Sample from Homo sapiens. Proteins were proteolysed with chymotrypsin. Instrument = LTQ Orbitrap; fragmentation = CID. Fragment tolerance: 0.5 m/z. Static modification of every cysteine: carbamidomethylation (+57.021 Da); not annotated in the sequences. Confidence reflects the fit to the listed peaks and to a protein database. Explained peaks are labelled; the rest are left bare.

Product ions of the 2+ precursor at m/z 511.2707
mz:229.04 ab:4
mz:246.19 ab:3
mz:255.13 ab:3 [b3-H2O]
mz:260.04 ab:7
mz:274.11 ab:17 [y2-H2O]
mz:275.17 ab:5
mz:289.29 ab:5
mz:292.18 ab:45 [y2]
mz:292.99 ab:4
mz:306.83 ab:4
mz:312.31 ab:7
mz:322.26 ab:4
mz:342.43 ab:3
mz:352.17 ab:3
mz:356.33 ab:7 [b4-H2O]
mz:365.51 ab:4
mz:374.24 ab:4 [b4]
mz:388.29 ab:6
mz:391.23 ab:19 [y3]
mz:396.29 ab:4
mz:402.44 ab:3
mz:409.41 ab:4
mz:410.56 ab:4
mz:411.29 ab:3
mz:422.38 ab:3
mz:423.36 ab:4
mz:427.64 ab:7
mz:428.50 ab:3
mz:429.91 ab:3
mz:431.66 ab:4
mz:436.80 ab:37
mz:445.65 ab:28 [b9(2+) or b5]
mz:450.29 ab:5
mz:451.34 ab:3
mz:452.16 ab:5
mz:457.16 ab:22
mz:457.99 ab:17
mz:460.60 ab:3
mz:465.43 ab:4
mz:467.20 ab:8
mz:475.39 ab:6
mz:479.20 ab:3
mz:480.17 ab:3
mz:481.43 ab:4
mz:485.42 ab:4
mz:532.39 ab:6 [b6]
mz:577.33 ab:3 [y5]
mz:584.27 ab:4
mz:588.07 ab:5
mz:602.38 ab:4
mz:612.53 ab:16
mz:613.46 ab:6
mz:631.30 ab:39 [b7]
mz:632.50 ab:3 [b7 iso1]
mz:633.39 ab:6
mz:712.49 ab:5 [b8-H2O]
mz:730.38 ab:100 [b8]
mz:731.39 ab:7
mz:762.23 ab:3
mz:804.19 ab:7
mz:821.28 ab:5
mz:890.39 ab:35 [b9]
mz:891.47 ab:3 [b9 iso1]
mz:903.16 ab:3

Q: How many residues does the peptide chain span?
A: Length: 10 residues.

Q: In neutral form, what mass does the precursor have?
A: 1020.527 Da = 2 × (m/z − 1.00728).

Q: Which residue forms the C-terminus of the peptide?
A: L/I (leucine or isoleucine).

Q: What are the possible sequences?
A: KSGTASVVCL
Confidence: near certain, 99%

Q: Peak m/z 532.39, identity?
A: The peak at m/z 532.39 comes from b6, that is, the first 6 residues (KSGTAS), charge 1+.

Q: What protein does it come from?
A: Immunoglobulin kappa constant (IGKC, P01834), residues 19 to 28 (other genes whose proteins hold it: 1).

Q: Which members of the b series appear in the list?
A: b4, b6, b7, b8 and b9.

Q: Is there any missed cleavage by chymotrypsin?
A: It has none.